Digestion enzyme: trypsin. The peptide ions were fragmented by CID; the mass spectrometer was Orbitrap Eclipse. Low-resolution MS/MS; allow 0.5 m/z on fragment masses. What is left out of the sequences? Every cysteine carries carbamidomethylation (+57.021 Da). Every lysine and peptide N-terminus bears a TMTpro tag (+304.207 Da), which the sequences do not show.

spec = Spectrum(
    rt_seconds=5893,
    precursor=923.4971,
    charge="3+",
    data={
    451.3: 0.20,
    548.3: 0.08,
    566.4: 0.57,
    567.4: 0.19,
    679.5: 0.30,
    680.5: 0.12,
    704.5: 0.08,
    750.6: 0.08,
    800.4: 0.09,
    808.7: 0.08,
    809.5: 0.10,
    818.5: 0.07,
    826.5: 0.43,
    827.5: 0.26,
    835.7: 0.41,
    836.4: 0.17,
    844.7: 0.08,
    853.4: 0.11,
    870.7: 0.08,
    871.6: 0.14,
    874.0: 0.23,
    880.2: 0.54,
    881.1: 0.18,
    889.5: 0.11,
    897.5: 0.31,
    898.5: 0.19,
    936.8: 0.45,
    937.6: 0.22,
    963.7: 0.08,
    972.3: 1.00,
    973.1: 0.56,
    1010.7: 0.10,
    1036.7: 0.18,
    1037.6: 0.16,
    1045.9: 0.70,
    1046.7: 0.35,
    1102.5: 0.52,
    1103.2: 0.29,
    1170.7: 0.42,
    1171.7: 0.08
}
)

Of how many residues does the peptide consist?
The peptide is 21 residues long.

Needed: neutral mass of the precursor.
(m/z − 1.00728) × 3 = 2767.469 Da.

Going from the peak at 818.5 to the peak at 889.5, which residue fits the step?
gap=71.0; residue=alanine (A); residue mass=71.0

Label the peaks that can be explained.
y1 +K 451.3, y2 +D 566.4, y3 +L 679.5, y4 +F 826.5, y5 +A 897.5, y6 +I 1010.7, b4 704.5, b5 +N 818.5, b6 +A 889.5, b14^2+ 844.7, b15^2+ +A 880.2, b16^2+ +I 936.8, b17^2+ +A 972.3, b18^2+ +F 1045.9, b19^2+ +L 1102.5, y2-18 548.3, b6-18 871.6, b14-18^2+ 835.7, b7 or b18-18^2+ 1036.7, y2 iso1 567.4, y3 iso1 680.5, y4 iso1 827.5, y5 iso1 898.5

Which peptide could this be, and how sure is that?
SQALNAFGSGDYTAAIAFLDK, very strong, 99%

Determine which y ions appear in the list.
y1, y2, y3, y4, y5 and y6.

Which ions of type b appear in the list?
b4, b5, b6, b14, b15, b16, b17, b18 and b19.

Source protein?
DnaJ homolog subfamily C member 3 (DNAJC3, Q13217), residues 159 to 179.